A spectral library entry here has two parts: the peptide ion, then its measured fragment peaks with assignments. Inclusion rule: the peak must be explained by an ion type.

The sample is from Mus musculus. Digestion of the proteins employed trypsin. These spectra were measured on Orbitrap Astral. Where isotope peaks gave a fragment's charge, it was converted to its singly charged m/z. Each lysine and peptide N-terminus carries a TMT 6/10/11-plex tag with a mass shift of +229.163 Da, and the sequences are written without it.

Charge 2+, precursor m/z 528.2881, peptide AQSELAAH
110.07 61 immonium H
138.07 1 y1-H2O
156.08 100 y1
185.13 2 internal LA
199.07 2 internal SE-H2O
209.10 9 y2-H2O
215.14 2 internal EL-CO
217.08 2 internal SE
225.12 2 internal EL-H2O
227.11 22 y2
230.17 14 intact tag
243.13 1 internal EL
273.21 5 a1
298.15 6 y3
301.21 11 b1
314.17 5 internal ELA
345.14 1 internal QSE
401.27 2 a2
411.24 2 y4
429.27 13 b2
488.30 4 a3
498.29 4 b3-H2O
516.30 13 b3
617.35 13 a4
627.33 4 b4-H2O
645.34 69 b4
730.43 10 a5
740.41 1 b5-H2O
758.42 49 b5
811.45 1 b6-H2O
872.50 3 a7
900.50 6 b7
Confidence in the match: 99%

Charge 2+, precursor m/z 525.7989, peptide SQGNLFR
112.09 11 immonium R-NH3
120.08 39 immonium F
157.11 3 y1-H2O
158.09 16 y1-NH3
175.12 52 y1
230.17 65 intact tag
289.21 4 a1
300.13 3 internal QGN
305.16 13 y2-NH3
317.20 11 b1
413.21 2 internal QGNL
417.27 3 a2
418.25 4 y3-NH3
427.25 3 b2-H2O
435.27 3 y3
445.26 11 b2
485.26 4 b3-NH3
502.28 13 b3
532.29 6 y4-NH3
588.33 14 a4
599.30 4 b4-NH3
606.34 7 y5
616.32 66 b4
701.41 19 a5
712.38 2 b5-NH3
717.37 4 y6-NH3
729.41 26 b5
734.39 7 y6
1050.59 100 prec
Confidence in the match: 99%